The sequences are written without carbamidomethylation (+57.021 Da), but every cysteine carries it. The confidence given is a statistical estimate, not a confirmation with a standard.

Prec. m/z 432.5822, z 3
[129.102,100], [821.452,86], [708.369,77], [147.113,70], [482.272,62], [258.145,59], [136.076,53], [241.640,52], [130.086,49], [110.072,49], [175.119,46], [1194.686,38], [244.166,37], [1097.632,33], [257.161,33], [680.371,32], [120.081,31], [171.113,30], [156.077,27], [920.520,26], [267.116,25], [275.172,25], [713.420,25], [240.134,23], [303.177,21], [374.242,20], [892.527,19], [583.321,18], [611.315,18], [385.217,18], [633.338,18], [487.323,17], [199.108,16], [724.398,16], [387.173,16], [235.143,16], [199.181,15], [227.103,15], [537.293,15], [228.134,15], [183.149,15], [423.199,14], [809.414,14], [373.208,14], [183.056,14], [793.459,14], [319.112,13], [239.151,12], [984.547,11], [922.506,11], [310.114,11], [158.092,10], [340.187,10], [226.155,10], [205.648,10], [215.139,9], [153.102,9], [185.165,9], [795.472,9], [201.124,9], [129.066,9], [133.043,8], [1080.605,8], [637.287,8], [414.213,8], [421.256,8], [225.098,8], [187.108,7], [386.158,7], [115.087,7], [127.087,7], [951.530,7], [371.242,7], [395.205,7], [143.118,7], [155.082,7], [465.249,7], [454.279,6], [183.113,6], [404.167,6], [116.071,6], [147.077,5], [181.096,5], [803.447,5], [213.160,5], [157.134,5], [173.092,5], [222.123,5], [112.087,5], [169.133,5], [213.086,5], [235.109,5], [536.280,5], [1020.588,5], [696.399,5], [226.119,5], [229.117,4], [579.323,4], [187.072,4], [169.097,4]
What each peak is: 147.113 = y1; 275.172 = y2; 374.242 = y3; 487.323 = y4; 244.166 = y4++; 713.420 = y6; 984.547 = y8; 1097.632 = y9; 1194.686 = y10; 199.108 = b2; 583.321 = b5; 680.371 = b6; 809.414 = b7; 922.506 = b8; 129.102 = y1-H2O; 130.086 = y1-NH3; 257.161 = y2-H2O; 258.145 = y2-NH3; 696.399 = y6-NH3; 1080.605 = y9-NH3; 181.096 = b2-H2O; 171.113 = a2; 340.187 = int PEL; 385.217 = int IRD; 482.272 = int PIRD; 579.323 = int PIRDP; 708.369 = int PIRDPE; 112.087 = imm. R-NH3
Possible peptides:
  TPIRDPELVQK | 99%
Modifications: none
Formula: C57H98N16O18
Theoretical neutral mass: 1294.7245 Da
Observed mass: 1294.725 Da
Residues whose order the peaks leave open: R4-D5

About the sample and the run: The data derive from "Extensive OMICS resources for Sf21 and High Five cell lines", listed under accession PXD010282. Species in the dataset: Spodoptera frugiperda and Trichoplusia ni. Conditions of this sample: strain: Sf21; material: cells; extract: tryptic peptides, high pH reversed-phase prefractionated; method: MaxQuant Andromeda peak list, HCD FTMS. Digestion enzyme: trypsin. Processing: isotope clusters collapsed and converted to charge 1; other peaks left as measured.